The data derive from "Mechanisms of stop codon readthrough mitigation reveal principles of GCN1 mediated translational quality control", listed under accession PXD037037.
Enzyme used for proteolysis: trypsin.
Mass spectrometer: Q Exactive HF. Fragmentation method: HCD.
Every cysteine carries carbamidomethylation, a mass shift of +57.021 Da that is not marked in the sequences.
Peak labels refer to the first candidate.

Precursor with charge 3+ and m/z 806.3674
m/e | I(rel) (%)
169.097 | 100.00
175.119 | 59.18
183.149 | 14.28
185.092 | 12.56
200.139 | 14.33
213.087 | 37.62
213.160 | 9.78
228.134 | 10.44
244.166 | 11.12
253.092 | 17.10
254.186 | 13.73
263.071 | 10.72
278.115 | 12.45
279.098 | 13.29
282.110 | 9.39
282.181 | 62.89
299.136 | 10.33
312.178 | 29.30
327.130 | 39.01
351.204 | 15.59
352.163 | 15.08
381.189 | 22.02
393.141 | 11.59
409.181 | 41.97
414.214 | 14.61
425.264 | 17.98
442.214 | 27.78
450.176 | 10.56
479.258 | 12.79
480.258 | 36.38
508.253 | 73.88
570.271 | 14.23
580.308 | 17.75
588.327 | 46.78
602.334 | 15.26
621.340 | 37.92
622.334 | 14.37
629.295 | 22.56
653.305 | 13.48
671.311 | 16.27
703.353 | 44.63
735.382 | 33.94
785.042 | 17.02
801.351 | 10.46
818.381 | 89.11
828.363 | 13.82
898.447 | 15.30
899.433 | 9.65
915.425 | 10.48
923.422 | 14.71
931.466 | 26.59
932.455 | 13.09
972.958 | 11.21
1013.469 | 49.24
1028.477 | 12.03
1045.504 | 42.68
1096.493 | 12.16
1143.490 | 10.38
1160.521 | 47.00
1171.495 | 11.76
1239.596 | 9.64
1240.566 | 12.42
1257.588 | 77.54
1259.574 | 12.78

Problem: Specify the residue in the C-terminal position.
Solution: Arginine, written R.

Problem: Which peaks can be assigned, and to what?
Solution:
- y_1+, 175.119
- y_2+, 312.178
- y_3+, 425.264
- y_4+, 588.327
- y_5+, 703.353
- y_6+, 818.381
- y_7+, 931.466
- y_8+, 1045.504
- y_10+, 1257.588
- y_10++, 629.295
- b_4+, 409.181
- b_5+, 508.253
- b_6+, 621.340
- b_7+, 735.382
- b_8+, 898.447
- b_9+, 1013.469
- b_10+, 1160.521
- y_6-NH3+, 801.351
- y_8-NH3+, 1028.477
- y_10-NH3+, 1240.566
- b_10-NH3+, 1143.490
- a_4+, 381.189
- a_5+, 480.258
- internal PD-CO, 185.092
- internal IN-CO, 200.139
- internal PD, 213.087
- internal VI, 213.160
- internal IN, 228.134
- internal DH, 253.092
- internal DM[Oxidation], 263.071
- internal NY, 278.115
- internal YD, 279.098
- internal PDN, 327.130
- internal VDH, 352.163
- internal NYD, 393.141
- internal YIH, 414.214

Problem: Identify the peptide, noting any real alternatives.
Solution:
1) GVDHVINYDM[Oxidation]PDNIDDYIHR (prob. 0.99)

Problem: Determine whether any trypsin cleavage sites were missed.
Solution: None present.